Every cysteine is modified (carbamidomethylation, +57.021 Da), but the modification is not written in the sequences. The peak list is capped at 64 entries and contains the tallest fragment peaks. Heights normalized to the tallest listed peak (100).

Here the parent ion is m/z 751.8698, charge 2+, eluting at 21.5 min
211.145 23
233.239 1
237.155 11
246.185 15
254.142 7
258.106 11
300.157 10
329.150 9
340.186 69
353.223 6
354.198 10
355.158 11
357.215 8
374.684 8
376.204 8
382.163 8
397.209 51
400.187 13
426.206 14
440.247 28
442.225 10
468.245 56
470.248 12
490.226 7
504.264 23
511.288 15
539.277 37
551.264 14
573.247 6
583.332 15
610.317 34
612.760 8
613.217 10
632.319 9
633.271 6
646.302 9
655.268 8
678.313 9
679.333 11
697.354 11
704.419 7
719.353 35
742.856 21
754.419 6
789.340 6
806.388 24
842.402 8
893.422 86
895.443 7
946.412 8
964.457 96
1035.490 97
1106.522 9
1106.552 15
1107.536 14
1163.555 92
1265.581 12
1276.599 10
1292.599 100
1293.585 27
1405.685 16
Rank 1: PIEGAAASSSQEEVK (almost certain)
Modifications: none | Monoisotopic mass: 1501.7260 Da | Error: -0.6 ppm | Explained intensity: 74% | Backbone bonds with an ion: 12 of 14 | Order taken from the database: V14-K15
Ion assignments: 211.15 [b2], 246.19 [y2], 258.11 [int QE], 300.16 [int IEG], 340.19 [b3], 357.22 [y3-H2O], 397.21 [b4], 440.25 [a5], 468.25 [b5], 504.26 [y4], 511.29 [a6], 539.28 [b6], 610.32 [b7], 632.32 [y5], 679.33 [b8-H2O], 697.35 [b8], 719.35 [y6], 742.86 [precursor-H2O 2+], 806.39 [y7], 893.42 [y8], 964.46 [y9], 1035.49 [y10], 1106.52 [y11], 1163.56 [y12], 1292.60 [y13], 1405.69 [y14]

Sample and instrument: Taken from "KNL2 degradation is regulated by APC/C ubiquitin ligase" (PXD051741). This sample is of Arabidopsis thaliana origin. Cleavage enzyme: trypsin. Spectrometer: maXis.